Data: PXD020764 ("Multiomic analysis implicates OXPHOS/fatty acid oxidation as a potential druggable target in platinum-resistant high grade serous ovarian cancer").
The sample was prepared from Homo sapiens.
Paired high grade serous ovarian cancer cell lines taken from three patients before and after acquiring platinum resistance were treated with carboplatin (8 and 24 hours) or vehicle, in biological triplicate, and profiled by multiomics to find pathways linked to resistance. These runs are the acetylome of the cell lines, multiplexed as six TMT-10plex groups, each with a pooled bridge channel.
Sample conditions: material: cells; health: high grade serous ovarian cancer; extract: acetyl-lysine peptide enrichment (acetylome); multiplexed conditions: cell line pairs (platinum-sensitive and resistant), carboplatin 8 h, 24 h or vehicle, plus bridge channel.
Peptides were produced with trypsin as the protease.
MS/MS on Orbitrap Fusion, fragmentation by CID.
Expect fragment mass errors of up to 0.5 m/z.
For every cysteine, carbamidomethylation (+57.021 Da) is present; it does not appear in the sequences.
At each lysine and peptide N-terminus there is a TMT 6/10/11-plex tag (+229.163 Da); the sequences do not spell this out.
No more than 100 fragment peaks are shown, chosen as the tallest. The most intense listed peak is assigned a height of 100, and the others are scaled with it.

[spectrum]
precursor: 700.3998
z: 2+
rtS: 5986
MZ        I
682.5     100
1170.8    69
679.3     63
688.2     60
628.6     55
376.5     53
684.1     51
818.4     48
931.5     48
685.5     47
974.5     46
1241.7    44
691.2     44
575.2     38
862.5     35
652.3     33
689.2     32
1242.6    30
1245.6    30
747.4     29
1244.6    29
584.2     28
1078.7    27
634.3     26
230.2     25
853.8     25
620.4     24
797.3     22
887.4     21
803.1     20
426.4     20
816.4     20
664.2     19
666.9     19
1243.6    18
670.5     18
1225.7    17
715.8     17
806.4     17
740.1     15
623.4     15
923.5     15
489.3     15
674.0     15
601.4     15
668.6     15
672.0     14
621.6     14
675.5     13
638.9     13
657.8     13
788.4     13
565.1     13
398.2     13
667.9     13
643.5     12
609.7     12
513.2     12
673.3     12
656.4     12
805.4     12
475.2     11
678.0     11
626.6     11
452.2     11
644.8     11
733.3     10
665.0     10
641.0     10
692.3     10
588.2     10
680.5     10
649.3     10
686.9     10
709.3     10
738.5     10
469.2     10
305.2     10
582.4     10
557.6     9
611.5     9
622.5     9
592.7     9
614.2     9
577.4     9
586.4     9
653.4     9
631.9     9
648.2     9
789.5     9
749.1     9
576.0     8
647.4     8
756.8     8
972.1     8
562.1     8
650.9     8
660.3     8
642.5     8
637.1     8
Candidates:
1. PVSAYALFFR (prob. 0.99)
Modified residues: only the fixed ones; Chemical formula: C66[13C]4H103N14[15N]O15; Error: -0.9 ppm; Share of listed intensity explained: 19%; Cleavages seen: 8 of 9; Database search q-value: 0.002; Precursor neutral mass: 1398.785 Da; Residues whose order the peaks leave open: P1-V2
Marked peaks:
- y2-NH3, 305.2
- a2, 398.2
- b2, 426.4
- y3-NH3, 452.2
- y3, 469.2
- b3, 513.2
- y4, 582.4
- p-H2O^2+, 691.2
- b5, 747.4
- y6, 816.4
- b6, 818.4
- y7, 887.4
- b7, 931.5
- y8, 974.5
- b8, 1078.7
- b9, 1225.7